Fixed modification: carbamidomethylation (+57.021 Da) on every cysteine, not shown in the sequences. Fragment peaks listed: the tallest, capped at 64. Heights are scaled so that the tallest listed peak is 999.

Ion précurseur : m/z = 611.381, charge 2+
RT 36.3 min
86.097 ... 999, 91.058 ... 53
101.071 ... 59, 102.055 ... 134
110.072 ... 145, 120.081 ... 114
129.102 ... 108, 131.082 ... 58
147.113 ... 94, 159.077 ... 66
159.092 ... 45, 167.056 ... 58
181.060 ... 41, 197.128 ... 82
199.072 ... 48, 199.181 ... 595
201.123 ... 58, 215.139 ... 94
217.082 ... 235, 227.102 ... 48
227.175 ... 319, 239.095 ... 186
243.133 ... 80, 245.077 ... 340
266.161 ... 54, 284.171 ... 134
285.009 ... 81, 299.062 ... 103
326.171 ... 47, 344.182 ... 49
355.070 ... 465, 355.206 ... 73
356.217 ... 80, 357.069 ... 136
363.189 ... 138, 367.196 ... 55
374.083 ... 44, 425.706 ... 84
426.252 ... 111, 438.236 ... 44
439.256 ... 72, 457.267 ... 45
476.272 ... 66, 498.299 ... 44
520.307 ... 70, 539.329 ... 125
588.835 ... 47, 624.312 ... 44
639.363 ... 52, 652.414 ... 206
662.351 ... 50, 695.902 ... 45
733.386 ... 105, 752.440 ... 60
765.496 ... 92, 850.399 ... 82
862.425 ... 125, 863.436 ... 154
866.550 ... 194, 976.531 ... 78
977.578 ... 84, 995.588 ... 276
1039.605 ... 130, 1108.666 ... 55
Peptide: LLETLLLAAHK (0.99)
Mods: none | Calculated monoisotopic mass: 1220.7493 Da | Bond coverage: 10 of 10 | Source protein: Glucokinase regulatory protein (GCKR, Q14397) | Residues the ladder does not order: none
Peak annotations:
147.11 → y1
284.17 → y2
355.21 → y3
426.25 → y4
539.33 → y5
652.41 → y6
765.50 → y7
866.55 → y8
995.59 → y9
498.30 → y9^2
1108.67 → y10
227.18 → b2
356.22 → b3
457.27 → b4
129.10 → y1-H2O
266.16 → y2-H2O
977.58 → y9-H2O
439.26 → b4-H2O
199.18 → a2
197.13 → int(TL-H2O)
215.14 → int(TL)
243.13 → int(LE)
326.17 → int(LET-H2O)
344.18 → int(LET)
86.10 → Imm-L/I
102.06 → Imm-E
110.07 → Imm-H

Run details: Origin (species): Homo sapiens. Which fragmentation method? HCD.